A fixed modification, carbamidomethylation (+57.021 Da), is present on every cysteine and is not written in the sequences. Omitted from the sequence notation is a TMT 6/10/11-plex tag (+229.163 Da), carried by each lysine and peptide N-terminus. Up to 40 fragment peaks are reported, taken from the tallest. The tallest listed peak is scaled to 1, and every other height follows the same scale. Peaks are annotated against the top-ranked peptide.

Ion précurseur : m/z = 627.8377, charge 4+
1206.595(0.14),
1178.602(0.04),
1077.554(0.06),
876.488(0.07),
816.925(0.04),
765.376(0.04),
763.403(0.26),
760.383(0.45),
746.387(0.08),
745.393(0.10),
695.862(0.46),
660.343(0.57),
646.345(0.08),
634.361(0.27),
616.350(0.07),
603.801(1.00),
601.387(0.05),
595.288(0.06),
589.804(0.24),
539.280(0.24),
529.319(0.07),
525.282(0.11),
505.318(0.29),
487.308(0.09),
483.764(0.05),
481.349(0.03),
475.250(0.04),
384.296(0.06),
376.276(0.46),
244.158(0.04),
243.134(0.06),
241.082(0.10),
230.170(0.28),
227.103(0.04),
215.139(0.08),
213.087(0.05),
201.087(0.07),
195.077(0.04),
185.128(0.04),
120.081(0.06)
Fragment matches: 120.081 imm(F), 185.128 internal-LA, 201.087 internal-AE, 215.139 internal-EL-CO, 230.170 intact tag, 243.134 internal-EL, 244.158 y2-H2O++, 376.276 y1+, 475.250 b6++, 487.308 y2-H2O+, 505.318 y2+, 539.280 b7++, 595.288 b8-NH3++, 603.801 b8++, 616.350 y3-H2O+, 634.361 y3+, 660.343 b9++, 695.862 b10++, 745.393 y4-H2O+, 760.383 b11++, 763.403 y4+, 816.925 b12++, 876.488 y5+, 1077.554 b7+, 1178.602 a8+, 1206.595 b8+
Likeliest peptide: RFEETGQELAELLEEEK
Estimated confidence: 99%
Modifications: only the fixed ones
Chemical formula: C104[13C]8H180N24[15N]2O38
Calculated mass: 2507.3161 Da
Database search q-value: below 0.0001
Source protein: ADP-ribosylation factor-like protein 3 (ARL3, P36405)
Residues: 99-115
Organism: Homo sapiens
Observed mass: 2507.322 Da
Residues whose order the peaks leave open: R1-G6

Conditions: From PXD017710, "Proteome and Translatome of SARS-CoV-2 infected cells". The sample was sourced from Homo sapiens. Recorded for this sample: run type: fraction series; material: cells; fraction: 3. Proteins were cut into peptides with trypsin. Precursors were fragmented using HCD; instrument: Q Exactive HF.